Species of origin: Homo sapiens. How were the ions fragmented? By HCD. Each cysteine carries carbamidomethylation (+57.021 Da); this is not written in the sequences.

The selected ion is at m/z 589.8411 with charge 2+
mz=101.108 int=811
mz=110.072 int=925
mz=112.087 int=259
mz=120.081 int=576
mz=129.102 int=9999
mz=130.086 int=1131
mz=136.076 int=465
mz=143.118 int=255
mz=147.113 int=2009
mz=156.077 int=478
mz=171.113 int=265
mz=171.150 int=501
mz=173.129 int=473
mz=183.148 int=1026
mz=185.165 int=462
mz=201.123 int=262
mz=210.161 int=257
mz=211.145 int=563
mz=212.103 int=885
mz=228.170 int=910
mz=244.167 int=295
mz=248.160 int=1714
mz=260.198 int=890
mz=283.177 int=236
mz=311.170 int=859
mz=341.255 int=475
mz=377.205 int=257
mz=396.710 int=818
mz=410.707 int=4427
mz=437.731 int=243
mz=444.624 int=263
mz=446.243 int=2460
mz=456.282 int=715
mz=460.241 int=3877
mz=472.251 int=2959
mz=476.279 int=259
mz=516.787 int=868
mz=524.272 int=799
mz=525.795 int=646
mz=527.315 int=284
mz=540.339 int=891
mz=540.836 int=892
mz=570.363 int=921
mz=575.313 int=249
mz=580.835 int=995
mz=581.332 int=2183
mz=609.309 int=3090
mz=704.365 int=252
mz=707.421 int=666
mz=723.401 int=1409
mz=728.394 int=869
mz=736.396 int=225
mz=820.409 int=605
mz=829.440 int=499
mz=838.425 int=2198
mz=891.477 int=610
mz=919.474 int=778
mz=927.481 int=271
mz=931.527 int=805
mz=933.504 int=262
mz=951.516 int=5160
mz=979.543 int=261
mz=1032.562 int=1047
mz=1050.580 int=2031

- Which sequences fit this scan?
  KVIDAKFETK (confidence 0.90)

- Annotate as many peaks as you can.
  a1 = 101.108 | immonium F = 120.081 | y1-H2O = 129.102 | y1-NH3 = 130.086 | y1 = 147.113 | b2-H2O = 210.161 | b2-NH3 = 211.145 | b2 = 228.170 | y2 = 248.160 | b3 = 341.255 | y3 = 377.205 | y7-H2O^2 = 410.707 | b4 = 456.282 | b9^2 = 516.787 | y4 = 524.272 | y9^2 = 525.795 | b5 = 527.315 | parent-H2O^2 = 580.835 | parent-NH3^2 = 581.332 | y6 = 723.401 | y7-H2O = 820.409 | y7 = 838.425 | b8 = 931.527 | y8-H2O = 933.504 | y8 = 951.516 | b9 = 1032.562 | y9 = 1050.580

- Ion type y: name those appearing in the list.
  y1, y2, y3, y4, y6, y7, y8 and y9.

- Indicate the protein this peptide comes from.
  Transcriptional regulator ATRX (ATRX, P46100), residues 433 to 442.

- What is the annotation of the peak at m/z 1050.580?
  Assignment for m/z 1050.580: y9, i.e. the last 9 residues (VIDAKFETK), charge 1+.

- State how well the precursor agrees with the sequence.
  The theoretical value, m/z 589.8426, yields a relative error of -2.6 ppm.